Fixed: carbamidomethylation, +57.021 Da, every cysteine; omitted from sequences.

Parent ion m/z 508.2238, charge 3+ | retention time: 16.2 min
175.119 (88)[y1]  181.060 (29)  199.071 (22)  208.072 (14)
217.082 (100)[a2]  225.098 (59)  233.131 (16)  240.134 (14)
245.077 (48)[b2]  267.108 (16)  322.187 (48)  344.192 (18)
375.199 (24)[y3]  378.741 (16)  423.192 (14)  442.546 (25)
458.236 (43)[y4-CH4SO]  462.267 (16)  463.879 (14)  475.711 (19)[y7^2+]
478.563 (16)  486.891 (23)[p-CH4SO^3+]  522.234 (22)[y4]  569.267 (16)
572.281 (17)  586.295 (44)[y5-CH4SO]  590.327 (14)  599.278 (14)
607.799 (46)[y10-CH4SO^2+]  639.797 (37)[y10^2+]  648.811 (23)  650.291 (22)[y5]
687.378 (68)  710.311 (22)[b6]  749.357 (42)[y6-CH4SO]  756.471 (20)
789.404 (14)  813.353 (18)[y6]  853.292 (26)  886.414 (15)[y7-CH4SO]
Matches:
* DEAKEHYQM(+15.99)AER - almost certain
Mods: oxidation on M9
Elemental formula: C62H95N19O24S
Theoretical neutral mass: 1521.6518 Da
Mass error: -1.5 ppm
Intensity explained: 53%
Bond coverage: 7 of 11
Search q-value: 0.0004
Measured neutral mass: 1521.650 Da
Order not shown by the fragments: D1-E2, A3-E5, A10-E11

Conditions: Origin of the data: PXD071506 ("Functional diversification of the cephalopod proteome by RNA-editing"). Species listed for the study: Homo sapiens and Doryteuthis pealeii. The study examines how extensive ADAR-mediated RNA editing (protein recoding) in the squid Doryteuthis pealeii reshapes the proteome, covering protein abundance, stability, subcellular localization, post-translational modifications and enzyme activity. It uses multi-protease abundance proteomics, phosphoproteomics and solvent-shift assays, with follow-up functional work on edited variants of the E3 ligase MARCHF5. Proteolytic enzyme: trypsin. Acquisition details: instrument Orbitrap Exploris 480, fragmentation HCD.